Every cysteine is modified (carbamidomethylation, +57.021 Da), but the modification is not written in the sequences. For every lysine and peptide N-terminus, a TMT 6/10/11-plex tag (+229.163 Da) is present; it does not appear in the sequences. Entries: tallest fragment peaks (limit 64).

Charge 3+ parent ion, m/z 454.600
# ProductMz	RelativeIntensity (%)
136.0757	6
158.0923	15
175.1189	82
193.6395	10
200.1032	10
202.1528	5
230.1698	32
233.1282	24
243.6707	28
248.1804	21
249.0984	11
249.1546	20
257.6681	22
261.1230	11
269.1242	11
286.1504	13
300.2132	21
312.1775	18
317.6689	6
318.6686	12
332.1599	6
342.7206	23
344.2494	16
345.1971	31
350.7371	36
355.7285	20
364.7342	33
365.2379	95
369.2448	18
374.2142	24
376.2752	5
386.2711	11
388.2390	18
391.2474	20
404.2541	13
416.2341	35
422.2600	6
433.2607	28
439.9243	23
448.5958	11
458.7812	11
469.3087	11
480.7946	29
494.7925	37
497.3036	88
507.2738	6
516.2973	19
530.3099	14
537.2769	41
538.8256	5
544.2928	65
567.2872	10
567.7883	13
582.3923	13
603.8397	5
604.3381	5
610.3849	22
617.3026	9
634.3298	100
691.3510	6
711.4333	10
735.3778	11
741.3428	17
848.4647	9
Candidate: RQLTPYAQR - almost certain
Mods: only the fixed ones
Chemical formula: C57[13C]4H101N18[15N]O16
Theoretical neutral mass: 1360.7778 Da
Explained intensity: 50%
Bond coverage: 8 of 8
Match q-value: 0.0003
Protein: Apolipoprotein A-IV (APOA4, P06727)
Location: 155-163
Measured neutral mass: 1360.778 Da
Fragment ions: 136.0757 is Y immonium, 158.0923 is y1-NH3, 175.1189 is y1, 193.6395 is b1²⁺, 200.1032 is internal AQ, 230.1698 is tag ion, 233.1282 is internal PY-CO, 249.1546 is b2-NH3²⁺, 257.6681 is b2²⁺, 261.1230 is internal PY, 286.1504 is y2-NH3, 317.6689 is y5²⁺, 332.1599 is internal PYA, 355.7285 is b4-H2O²⁺, 364.7342 is b4²⁺, 374.2142 is y3, 386.2711 is b1, 404.2541 is b5-H2O²⁺, 448.5958 is parent-H2O³⁺, 494.7925 is b6²⁺, 497.3036 is b2-NH3, 530.3099 is b7²⁺, 537.2769 is y4, 610.3849 is b3-NH3, 617.3026 is y5-NH3, 634.3298 is y5, 711.4333 is b4-NH3, 735.3778 is y6, 848.4647 is y7

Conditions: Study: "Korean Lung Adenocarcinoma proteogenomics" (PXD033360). The biological source of the sample is Homo sapiens. The digest was prepared with trypsin. Acquisition: HCD on Q Exactive.